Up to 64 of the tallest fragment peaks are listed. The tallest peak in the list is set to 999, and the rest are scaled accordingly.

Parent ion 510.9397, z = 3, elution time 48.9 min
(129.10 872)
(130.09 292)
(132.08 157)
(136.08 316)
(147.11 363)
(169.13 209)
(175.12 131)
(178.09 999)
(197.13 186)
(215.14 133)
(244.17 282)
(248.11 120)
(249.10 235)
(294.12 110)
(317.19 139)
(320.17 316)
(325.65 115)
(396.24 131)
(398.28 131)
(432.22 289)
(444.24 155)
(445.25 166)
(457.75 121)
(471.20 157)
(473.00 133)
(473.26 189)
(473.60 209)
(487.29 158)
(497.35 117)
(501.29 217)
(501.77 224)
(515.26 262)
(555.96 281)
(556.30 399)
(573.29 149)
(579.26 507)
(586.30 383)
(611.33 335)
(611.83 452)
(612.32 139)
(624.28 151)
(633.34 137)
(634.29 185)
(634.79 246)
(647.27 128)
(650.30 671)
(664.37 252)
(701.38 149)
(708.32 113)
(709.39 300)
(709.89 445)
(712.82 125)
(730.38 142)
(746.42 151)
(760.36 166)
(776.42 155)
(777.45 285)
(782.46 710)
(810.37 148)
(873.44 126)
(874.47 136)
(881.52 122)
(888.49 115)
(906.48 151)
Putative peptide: KVAVVGGGNVAM[Oxidation]DAAR
Chance of being right: 99%
PTMs: oxidation on M12
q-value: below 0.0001
Order not shown by the fragments: K1-V4, G6-N9
Fragment annotation:
(129.10 872) [unassigned]
(130.09 292) [unassigned]
(132.08 157) [unassigned]
(136.08 316) [unassigned]
(147.11 363) [unassigned]
(169.13 209) [unassigned]
(175.12 131) [y1]
(178.09 999) [unassigned]
(197.13 186) [unassigned]
(215.14 133) [unassigned]
(244.17 282) [unassigned]
(248.11 120) [unassigned]
(249.10 235) [unassigned]
(294.12 110) [unassigned]
(317.19 139) [y3]
(320.17 316) [unassigned]
(325.65 115) [y6²⁺]
(396.24 131) [unassigned]
(398.28 131) [b4]
(432.22 289) [y4]
(444.24 155) [unassigned]
(445.25 166) [unassigned]
(457.75 121) [unassigned]
(471.20 157) [unassigned]
(473.00 133) [unassigned]
(473.26 189) [unassigned]
(473.60 209) [unassigned]
(487.29 158) [unassigned]
(497.35 117) [b5]
(501.29 217) [unassigned]
(501.77 224) [unassigned]
(515.26 262) [y5-CH4SO]
(555.96 281) [unassigned]
(556.30 399) [unassigned]
(573.29 149) [unassigned]
(579.26 507) [y5]
(586.30 383) [y6-CH4SO]
(611.33 335) [unassigned]
(611.83 452) [unassigned]
(612.32 139) [unassigned]
(624.28 151) [unassigned]
(633.34 137) [unassigned]
(634.29 185) [unassigned]
(634.79 246) [unassigned]
(647.27 128) [unassigned]
(650.30 671) [y6]
(664.37 252) [unassigned]
(701.38 149) [unassigned]
(708.32 113) [unassigned]
(709.39 300) [unassigned]
(709.89 445) [unassigned]
(712.82 125) [unassigned]
(730.38 142) [unassigned]
(746.42 151) [unassigned]
(760.36 166) [unassigned]
(776.42 155) [unassigned]
(777.45 285) [unassigned]
(782.46 710) [b9]
(810.37 148) [unassigned]
(873.44 126) [unassigned]
(874.47 136) [unassigned]
(881.52 122) [b10]
(888.49 115) [unassigned]
(906.48 151) [unassigned]

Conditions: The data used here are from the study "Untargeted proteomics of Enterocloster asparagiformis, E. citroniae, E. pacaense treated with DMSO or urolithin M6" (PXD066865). Sample conditions: material: cell lysate; treatment: vehicle (DMSO); time: 4 h. The protease here was trypsin. The peptides were measured on Orbitrap Fusion.